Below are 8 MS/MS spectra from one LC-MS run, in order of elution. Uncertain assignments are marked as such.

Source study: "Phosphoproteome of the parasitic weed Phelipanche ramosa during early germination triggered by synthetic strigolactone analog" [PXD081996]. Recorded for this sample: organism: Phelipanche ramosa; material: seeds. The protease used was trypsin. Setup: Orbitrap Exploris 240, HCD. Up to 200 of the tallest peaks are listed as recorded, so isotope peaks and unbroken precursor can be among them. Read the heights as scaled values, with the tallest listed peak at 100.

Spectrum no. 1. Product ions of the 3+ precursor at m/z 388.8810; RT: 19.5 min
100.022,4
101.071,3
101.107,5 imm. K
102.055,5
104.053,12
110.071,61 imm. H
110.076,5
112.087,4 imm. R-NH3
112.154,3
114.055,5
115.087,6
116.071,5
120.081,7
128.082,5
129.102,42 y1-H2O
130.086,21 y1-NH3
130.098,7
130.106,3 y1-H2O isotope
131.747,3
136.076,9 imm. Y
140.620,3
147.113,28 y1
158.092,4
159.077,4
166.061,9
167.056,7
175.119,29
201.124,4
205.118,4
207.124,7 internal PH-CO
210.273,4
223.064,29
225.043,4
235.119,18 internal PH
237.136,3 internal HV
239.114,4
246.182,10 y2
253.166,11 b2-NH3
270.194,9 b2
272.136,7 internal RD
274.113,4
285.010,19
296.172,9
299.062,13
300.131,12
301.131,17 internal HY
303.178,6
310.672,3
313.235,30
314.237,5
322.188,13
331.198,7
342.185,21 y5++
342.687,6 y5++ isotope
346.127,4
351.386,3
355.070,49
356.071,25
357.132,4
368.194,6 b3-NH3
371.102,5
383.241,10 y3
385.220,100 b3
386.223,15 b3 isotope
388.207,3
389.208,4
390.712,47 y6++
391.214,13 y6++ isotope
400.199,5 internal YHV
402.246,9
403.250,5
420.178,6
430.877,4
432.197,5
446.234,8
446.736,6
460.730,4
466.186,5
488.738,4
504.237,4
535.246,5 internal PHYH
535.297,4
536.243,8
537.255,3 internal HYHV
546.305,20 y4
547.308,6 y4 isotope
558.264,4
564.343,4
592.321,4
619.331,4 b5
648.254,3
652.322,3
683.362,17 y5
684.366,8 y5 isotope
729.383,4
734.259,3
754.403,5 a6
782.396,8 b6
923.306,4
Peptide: IRDPHYHVK - 0.75

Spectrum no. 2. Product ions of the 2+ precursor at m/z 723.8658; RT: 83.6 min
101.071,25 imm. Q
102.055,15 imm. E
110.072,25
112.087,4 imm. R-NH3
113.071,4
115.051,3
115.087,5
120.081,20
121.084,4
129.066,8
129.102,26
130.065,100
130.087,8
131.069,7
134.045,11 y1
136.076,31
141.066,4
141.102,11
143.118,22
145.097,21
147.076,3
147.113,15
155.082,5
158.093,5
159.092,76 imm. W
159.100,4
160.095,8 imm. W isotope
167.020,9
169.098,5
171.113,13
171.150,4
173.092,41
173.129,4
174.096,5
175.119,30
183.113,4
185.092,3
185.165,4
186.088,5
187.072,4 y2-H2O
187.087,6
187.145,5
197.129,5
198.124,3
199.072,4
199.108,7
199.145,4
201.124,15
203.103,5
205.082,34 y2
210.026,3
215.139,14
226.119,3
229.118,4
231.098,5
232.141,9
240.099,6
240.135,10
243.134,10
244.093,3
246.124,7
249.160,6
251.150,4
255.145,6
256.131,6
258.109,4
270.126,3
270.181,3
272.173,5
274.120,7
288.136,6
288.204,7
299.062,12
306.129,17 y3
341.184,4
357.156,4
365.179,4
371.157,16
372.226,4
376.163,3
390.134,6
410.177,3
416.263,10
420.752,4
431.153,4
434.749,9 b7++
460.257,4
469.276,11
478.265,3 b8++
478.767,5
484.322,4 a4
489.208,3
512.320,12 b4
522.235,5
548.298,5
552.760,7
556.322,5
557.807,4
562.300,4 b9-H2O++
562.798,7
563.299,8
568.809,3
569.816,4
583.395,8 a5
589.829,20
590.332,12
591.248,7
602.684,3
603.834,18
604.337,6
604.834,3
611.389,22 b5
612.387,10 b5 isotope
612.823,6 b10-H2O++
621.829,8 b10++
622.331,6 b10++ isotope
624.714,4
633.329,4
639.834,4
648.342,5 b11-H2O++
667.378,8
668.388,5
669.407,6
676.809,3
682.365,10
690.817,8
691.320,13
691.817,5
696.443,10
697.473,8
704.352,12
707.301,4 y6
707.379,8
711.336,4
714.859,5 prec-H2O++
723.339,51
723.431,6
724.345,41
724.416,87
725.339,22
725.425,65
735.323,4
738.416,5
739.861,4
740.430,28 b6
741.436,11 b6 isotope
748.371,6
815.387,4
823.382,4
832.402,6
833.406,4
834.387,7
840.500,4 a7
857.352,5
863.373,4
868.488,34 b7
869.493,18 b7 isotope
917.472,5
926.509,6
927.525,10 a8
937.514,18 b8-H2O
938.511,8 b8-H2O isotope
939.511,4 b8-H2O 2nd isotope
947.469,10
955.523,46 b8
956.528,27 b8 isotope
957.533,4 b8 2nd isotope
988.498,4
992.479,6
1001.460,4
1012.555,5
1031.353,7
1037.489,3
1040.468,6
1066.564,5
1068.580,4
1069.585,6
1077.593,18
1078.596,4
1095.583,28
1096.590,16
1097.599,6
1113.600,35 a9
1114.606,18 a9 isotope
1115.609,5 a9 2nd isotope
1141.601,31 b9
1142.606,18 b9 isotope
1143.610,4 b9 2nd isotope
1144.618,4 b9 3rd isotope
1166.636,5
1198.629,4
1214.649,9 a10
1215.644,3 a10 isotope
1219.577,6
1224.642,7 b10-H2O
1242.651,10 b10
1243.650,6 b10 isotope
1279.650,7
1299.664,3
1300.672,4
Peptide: VRE[Methyl]IVEQSWTAD - 0.50; VR[Methyl]EIVEQSWTAD - 0.35
Same sequence; the site is what is uncertain.

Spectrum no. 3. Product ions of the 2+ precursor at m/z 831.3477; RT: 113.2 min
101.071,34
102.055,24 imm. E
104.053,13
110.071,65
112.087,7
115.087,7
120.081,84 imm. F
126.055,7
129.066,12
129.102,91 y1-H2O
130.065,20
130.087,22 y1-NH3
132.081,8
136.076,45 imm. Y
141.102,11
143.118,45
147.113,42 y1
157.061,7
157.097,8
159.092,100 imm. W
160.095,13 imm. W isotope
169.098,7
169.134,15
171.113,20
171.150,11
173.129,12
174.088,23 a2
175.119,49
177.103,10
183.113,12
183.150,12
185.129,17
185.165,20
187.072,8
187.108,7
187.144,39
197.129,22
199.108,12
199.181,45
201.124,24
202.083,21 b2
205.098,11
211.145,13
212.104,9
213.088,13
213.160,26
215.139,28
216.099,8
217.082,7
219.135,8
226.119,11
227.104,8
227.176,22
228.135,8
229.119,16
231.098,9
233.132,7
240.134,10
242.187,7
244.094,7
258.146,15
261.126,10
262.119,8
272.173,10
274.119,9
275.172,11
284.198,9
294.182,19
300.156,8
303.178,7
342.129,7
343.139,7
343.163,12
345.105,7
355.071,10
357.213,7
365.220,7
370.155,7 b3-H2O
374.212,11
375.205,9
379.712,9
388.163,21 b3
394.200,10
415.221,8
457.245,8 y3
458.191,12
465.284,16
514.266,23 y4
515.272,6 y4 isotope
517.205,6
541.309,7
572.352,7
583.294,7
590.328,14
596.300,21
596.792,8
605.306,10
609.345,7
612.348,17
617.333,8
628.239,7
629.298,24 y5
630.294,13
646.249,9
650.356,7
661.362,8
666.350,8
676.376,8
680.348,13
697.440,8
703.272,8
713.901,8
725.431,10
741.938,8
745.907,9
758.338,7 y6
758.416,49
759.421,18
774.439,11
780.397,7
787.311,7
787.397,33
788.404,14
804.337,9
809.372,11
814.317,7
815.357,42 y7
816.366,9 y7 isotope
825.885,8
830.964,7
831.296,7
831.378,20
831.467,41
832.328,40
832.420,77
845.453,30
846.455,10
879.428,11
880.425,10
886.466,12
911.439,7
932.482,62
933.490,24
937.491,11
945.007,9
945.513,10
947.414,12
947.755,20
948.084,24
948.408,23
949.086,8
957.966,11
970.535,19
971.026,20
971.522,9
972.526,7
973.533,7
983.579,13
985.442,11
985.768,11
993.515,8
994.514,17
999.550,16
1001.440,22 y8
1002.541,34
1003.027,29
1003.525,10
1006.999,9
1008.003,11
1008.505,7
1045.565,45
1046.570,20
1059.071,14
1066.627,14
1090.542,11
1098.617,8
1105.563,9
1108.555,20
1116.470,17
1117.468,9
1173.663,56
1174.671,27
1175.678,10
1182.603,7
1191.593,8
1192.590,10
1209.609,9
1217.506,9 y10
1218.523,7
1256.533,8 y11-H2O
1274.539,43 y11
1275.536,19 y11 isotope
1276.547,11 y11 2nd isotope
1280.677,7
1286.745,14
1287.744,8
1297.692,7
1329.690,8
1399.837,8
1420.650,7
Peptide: NSWGESWGEN[Deamidated]GFYK - 0.85
Molecular formula: C76H96N18O25
Intensity explained: 22%
Bonds covered: 10 of 13
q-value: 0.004

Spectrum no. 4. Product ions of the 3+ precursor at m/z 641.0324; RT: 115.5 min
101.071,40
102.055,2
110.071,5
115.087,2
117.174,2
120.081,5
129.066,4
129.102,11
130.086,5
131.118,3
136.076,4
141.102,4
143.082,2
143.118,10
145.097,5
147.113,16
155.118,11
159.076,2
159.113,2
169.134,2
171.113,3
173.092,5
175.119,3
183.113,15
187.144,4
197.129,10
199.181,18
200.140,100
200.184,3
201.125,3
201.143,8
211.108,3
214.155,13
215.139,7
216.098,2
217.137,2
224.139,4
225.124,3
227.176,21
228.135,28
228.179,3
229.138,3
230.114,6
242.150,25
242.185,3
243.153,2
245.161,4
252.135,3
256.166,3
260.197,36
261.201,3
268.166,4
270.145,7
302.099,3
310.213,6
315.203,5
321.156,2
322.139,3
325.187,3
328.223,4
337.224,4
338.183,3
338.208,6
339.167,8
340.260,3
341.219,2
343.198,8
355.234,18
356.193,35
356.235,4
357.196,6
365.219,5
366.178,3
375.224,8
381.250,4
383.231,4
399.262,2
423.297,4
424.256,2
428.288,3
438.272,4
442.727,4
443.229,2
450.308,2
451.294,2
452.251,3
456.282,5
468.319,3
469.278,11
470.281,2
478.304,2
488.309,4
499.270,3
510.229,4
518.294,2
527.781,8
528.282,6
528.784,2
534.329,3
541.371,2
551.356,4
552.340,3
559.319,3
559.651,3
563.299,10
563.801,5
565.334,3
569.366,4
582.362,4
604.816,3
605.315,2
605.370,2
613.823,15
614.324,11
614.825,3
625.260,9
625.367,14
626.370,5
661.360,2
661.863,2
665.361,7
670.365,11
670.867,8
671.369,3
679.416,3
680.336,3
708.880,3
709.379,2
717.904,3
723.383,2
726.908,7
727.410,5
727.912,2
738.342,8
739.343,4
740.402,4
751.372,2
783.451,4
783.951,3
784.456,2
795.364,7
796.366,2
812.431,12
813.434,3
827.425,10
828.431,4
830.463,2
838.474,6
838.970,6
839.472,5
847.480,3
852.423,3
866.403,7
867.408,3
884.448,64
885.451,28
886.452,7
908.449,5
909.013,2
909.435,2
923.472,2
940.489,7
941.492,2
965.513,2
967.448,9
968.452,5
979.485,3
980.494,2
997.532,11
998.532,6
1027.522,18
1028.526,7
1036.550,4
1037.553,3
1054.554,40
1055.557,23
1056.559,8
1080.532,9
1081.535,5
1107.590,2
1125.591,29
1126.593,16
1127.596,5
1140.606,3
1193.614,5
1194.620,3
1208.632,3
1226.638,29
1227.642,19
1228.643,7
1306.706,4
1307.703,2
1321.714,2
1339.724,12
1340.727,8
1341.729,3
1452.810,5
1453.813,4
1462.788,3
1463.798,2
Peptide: no peptide assigned

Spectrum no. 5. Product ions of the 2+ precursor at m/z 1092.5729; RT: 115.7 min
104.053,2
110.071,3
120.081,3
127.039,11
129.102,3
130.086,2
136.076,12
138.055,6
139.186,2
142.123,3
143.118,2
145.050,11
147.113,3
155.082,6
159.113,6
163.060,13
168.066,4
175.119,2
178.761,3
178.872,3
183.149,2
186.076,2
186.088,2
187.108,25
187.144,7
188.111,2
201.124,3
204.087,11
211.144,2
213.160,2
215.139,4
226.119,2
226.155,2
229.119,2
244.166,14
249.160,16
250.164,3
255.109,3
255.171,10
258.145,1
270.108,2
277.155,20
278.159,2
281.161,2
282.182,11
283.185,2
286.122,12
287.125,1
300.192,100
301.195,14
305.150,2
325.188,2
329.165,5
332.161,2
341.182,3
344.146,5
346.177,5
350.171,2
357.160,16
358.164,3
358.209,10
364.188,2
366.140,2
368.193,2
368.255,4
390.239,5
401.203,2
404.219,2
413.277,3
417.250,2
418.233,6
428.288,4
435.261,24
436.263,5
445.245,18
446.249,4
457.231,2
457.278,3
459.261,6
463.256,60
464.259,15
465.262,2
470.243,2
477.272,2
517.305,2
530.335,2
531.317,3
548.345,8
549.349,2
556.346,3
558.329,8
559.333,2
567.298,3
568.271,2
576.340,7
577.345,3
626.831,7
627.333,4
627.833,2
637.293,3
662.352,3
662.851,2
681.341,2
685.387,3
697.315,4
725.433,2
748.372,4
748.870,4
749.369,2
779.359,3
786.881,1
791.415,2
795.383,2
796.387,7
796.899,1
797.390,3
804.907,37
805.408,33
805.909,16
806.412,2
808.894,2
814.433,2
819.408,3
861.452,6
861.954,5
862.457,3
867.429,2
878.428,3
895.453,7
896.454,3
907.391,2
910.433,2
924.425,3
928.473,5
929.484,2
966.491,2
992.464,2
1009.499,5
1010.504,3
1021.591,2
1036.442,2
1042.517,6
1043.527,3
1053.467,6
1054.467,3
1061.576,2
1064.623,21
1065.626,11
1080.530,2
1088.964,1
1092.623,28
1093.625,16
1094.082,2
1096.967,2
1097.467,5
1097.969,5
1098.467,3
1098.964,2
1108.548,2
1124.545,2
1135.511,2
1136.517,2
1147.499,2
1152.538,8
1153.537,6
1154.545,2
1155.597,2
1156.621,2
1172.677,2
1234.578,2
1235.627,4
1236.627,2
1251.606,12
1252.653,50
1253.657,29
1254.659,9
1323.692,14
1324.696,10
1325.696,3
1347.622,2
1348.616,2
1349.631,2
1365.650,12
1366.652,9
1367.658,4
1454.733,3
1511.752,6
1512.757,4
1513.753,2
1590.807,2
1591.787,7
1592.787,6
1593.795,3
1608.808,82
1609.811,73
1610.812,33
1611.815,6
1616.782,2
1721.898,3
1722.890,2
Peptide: not identified

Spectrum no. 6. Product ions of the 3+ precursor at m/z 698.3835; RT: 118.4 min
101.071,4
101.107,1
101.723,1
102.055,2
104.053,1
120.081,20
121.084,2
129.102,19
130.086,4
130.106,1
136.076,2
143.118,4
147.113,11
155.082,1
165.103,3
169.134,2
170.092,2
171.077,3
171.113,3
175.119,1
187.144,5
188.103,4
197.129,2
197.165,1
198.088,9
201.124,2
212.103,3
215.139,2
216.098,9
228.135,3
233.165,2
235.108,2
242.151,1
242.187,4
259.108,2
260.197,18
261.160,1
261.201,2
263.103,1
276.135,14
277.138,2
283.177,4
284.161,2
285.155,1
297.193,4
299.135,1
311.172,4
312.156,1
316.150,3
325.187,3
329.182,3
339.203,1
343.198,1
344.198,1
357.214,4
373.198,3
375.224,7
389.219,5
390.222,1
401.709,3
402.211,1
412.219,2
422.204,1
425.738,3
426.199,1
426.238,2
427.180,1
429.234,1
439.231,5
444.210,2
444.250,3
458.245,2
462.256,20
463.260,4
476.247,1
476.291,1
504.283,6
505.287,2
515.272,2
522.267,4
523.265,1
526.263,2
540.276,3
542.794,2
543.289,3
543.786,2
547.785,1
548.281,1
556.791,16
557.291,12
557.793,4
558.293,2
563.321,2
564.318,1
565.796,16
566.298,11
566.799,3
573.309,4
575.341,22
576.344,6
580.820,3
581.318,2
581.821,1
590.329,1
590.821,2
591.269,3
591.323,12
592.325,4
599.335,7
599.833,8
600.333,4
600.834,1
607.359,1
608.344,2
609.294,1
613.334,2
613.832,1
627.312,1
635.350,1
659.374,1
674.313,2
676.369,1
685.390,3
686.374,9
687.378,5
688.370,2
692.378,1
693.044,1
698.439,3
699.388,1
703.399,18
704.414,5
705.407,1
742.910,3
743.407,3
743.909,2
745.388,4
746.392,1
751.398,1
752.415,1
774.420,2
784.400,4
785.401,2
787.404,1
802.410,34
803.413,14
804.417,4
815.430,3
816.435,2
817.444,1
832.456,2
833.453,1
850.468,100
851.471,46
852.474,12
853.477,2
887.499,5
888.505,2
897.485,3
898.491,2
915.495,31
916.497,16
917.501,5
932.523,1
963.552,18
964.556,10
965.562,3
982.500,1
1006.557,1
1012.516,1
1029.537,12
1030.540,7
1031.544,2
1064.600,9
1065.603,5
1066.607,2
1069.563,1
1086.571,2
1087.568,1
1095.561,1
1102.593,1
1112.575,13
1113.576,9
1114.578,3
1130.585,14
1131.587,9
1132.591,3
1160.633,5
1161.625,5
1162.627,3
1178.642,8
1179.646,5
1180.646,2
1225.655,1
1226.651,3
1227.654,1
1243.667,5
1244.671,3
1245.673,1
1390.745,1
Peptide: unidentified

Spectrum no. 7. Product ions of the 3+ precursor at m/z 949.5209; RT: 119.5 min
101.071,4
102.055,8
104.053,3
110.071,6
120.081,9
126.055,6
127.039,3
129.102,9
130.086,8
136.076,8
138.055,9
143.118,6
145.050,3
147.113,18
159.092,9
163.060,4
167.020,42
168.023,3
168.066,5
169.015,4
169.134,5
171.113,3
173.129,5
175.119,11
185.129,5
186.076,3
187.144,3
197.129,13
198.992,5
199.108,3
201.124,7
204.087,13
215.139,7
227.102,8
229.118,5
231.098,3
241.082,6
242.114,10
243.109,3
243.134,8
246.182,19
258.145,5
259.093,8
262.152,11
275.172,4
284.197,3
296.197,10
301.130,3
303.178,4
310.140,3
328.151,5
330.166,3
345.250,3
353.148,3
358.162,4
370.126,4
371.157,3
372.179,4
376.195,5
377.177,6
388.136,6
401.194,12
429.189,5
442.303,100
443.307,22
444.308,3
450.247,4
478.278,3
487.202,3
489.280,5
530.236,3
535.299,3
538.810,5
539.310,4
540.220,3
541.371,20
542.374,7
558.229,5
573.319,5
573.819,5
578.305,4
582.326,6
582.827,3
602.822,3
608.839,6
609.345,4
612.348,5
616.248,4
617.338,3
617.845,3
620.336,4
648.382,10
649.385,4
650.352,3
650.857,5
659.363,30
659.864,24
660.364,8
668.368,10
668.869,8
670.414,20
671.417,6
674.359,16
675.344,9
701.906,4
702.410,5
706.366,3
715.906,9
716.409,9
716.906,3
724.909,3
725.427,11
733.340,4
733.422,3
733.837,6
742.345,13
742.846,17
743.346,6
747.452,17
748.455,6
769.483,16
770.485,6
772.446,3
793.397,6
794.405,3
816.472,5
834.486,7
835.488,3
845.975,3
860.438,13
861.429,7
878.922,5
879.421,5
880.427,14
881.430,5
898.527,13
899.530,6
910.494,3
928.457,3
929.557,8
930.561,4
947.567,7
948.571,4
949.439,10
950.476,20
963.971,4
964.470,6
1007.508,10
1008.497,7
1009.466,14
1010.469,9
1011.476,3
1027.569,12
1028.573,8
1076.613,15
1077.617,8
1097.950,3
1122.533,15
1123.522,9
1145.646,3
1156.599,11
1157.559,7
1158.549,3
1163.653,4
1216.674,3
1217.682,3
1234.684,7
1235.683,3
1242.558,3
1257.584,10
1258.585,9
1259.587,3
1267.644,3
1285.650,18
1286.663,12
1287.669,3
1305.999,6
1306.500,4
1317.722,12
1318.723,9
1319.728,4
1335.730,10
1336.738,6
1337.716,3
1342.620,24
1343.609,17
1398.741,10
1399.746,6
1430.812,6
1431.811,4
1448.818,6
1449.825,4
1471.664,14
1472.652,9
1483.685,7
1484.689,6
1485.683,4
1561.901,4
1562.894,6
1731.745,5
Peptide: not identified

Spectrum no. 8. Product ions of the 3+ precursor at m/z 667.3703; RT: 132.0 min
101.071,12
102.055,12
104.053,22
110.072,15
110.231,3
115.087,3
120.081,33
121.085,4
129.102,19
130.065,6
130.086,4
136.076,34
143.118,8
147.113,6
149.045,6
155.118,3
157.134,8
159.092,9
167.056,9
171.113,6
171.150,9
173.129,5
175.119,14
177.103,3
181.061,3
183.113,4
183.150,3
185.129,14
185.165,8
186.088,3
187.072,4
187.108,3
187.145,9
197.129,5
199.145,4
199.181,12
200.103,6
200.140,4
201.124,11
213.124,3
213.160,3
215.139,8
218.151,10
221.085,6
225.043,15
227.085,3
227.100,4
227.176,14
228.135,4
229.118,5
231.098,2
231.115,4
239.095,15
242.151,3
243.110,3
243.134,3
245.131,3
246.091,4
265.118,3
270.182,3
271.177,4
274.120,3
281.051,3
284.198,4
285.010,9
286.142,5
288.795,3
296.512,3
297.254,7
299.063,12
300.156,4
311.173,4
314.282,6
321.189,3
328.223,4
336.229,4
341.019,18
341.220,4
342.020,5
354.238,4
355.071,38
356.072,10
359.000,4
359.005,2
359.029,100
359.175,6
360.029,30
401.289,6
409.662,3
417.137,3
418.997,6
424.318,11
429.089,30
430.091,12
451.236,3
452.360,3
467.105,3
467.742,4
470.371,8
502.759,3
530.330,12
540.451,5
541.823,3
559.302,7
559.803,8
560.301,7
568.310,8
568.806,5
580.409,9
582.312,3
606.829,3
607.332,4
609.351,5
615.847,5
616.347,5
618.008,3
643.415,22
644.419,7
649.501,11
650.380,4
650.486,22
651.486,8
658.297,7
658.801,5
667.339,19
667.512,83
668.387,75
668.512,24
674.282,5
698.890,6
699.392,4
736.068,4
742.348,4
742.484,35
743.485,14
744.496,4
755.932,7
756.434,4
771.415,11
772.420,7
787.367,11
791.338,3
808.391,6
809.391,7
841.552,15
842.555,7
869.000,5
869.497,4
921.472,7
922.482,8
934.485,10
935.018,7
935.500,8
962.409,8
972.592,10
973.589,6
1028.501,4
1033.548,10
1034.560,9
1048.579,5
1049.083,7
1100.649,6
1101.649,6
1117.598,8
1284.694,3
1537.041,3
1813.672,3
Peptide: unassigned